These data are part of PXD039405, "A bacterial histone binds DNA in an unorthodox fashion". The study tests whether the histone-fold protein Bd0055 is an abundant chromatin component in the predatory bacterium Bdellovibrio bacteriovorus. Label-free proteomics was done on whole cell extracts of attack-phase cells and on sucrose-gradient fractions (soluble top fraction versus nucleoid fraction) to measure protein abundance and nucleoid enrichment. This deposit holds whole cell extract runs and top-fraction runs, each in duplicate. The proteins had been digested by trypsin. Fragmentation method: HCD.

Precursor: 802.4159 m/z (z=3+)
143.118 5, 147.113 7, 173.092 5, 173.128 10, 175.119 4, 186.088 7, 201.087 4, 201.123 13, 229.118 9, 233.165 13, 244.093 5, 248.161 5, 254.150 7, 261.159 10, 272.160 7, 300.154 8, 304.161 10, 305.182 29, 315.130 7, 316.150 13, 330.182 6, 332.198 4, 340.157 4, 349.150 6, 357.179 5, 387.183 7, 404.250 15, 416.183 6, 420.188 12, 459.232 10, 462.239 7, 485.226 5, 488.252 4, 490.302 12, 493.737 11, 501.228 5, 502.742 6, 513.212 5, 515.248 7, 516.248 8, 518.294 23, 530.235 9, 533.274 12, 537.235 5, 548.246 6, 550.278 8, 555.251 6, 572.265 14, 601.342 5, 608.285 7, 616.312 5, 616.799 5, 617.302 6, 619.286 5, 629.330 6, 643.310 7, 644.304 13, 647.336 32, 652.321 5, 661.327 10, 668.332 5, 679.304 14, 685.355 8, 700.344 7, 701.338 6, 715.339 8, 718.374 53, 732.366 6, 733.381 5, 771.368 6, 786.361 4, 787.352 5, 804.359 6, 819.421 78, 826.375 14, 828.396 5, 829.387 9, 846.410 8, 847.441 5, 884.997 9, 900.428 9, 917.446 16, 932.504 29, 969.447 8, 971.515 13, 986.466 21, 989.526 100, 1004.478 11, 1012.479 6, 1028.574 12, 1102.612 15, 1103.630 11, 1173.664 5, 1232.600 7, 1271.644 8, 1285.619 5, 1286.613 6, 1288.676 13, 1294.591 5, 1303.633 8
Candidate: ISFNAGAANASIDALGLTAENVGTK (firm, 99%)
Modified residues: none | Chemical formula: C103H169N29O37 | Monoisotopic mass: 2404.2234 Da | Error: +1.0 ppm | Backbone bonds with an ion: 21 of 24
Annotation:
- 989.526: y10
- 819.421: y8
- 718.374: y7
- 647.336: y6
- 305.182: y3
- 932.504: y9
- 518.294: y5
- 986.466: b11-H2O
- 917.446: b10
- 404.250: y4
- 1102.612: y11
- 1288.676: y13
- 316.150: int SID
- 644.304: b7-NH3
- 971.515: y10-H2O
- 201.123: b2
- 420.188: int SFNA
- 533.274: b5
- 1004.478: b11
- 173.128: a2
- 661.327: b7
- 229.118: int ID
- 829.387: b9-NH3
- 900.428: b10-NH3
- 300.154: int IDA
- 1303.633: b14
- 715.339: b8-NH3
- 846.410: b9
- 516.248: b5-NH3
- 1271.644: y13-NH3
- 147.113: y1
- 462.239: b4
- 186.088: int NA
- 1232.600: b13
- 254.150: int ASI-H2O
- 272.160: int ASI
- 315.130: int AEN
- 732.366: b8
- 1286.613: b14-NH3
- 349.150: int SFN
- 629.330: y6-H2O
- 330.182: b3-H2O
- 828.396: b9-H2O
- 248.161: y2
- 173.092: int TA
- 357.179: int DALG
- 1285.619: b14-H2O
- 244.093: int EN
- 201.087: int AE